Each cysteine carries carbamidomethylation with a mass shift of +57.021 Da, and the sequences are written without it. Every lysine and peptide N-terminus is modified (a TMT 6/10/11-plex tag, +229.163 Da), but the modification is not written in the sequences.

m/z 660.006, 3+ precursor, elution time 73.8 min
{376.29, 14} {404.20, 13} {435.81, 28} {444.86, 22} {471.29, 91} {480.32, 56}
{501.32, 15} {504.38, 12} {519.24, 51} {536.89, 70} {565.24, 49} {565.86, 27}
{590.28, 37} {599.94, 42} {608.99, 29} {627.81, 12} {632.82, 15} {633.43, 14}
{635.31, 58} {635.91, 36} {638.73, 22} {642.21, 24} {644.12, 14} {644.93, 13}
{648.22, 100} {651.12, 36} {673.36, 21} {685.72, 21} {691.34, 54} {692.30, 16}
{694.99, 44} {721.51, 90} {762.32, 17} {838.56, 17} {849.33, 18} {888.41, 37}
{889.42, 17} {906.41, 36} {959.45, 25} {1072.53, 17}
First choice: TQQAETALGSATADTQR (near certain)
Calculated monoisotopic mass: 1976.9966 Da | Intensity explained: 60% | Backbone bonds with an ion: 10 of 16 | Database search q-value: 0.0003 | From protein: Laminin subunit gamma-2 (Lamc2, Q61092) | Residues: 989-1005 | Taxon: Mus musculus | Precursor neutral mass: 1976.996 Da
Fragment ions:
721.51	b13-H2O++
536.89	b8++
635.31	b11-H2O++
691.34	y6
519.24	y4
565.24	b9++
694.99	b12++
599.94	b10-H2O++
590.28	y5
888.41	b6
906.41	y9
608.99	b10++
959.45	b7
444.86	y9-H2O++ or b6++
673.36	y6-H2O
849.33	y8
838.56	b15++
762.32	y7
1072.53	b8
889.42	b6 M+1
692.30	y6 M+1
501.32	y10-H2O++ or y4-H2O
404.20	y3

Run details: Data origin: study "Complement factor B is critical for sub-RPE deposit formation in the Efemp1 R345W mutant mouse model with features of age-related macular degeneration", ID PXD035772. The sample originates from Mus musculus. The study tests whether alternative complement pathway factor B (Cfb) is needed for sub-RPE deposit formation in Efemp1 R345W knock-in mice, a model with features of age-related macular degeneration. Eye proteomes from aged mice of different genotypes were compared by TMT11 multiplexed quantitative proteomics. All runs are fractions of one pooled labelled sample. The proteins were cleaved with trypsin. Measured on Orbitrap Fusion Lumos (CID). Fragment masses are of low resolution, good to about 0.5 m/z.